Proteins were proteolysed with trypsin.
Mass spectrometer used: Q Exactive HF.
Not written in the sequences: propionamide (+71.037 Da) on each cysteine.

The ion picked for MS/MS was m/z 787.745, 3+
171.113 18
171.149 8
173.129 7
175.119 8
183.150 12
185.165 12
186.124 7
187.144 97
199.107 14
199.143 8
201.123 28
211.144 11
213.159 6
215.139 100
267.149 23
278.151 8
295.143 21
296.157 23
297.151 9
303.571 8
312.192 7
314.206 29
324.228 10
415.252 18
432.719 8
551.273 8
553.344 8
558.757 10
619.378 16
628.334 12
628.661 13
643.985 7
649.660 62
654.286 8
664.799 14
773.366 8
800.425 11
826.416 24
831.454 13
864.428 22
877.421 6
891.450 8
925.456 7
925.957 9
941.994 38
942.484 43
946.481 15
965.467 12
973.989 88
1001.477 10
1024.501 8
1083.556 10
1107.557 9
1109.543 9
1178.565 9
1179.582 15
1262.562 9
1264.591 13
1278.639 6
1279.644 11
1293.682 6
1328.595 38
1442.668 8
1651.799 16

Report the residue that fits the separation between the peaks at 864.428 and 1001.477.
The spacing comes out at 137.049. That corresponds to histidine (H), residue mass 137.059.

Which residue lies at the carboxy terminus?
K = lysine.

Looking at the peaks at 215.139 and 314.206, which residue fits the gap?
Observed difference: 99.067. Matching residue: valine (V). Residue mass: 99.068.

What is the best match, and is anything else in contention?
TIVTPPTPIIPDDHPLWM(ox)SSK
Confidence in the match: probable
Other contenders: TIVTPPTPIIPDDHPLW(ox)MSSK [outside chance]
The peaks do not settle the modification site.

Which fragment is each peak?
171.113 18 int TP-CO
171.149 8 ?
173.129 7 int VT-CO
175.119 8 ?
183.150 12 int PI-CO
185.165 12 int IV-CO
186.124 7 ?
187.144 97 a2
199.107 14 int TP
199.143 8 ?
201.123 28 int VT
211.144 11 int PI
213.159 6 int IV
215.139 100 b2
267.149 23 ?
278.151 8 int TPP-H2O
295.143 21 ?
296.157 23 int TPP
297.151 9 ?
303.571 8 ?
312.192 7 int TPI
314.206 29 b3
324.228 10 int PII
415.252 18 b4
432.719 8 y7^2
551.273 8 ?
553.344 8 ?
558.757 10 y9^2
619.378 16 int PPTPII
628.334 12 ?
628.661 13 ?
643.985 7 ?
649.660 62 ?
654.286 8 y5
664.799 14 y11^2
773.366 8 ?
800.425 11 y7-CH4SO
826.416 24 y14^2
831.454 13 ?
864.428 22 y7
877.421 6 ?
891.450 8 ?
925.456 7 y16^2
925.957 9 y16^2 13C
941.994 38 ?
942.484 43 ?
946.481 15 ?
965.467 12 y17-NH3^2
973.989 88 y17^2
1001.477 10 y8
1024.501 8 y18^2
1083.556 10 ?
1107.557 9 ?
1109.543 9 ?
1178.565 9 ?
1179.582 15 ?
1262.562 9 ?
1264.591 13 y11-CH4SO
1278.639 6 ?
1279.644 11 ?
1293.682 6 ?
1328.595 38 y11
1442.668 8 ?
1651.799 16 y14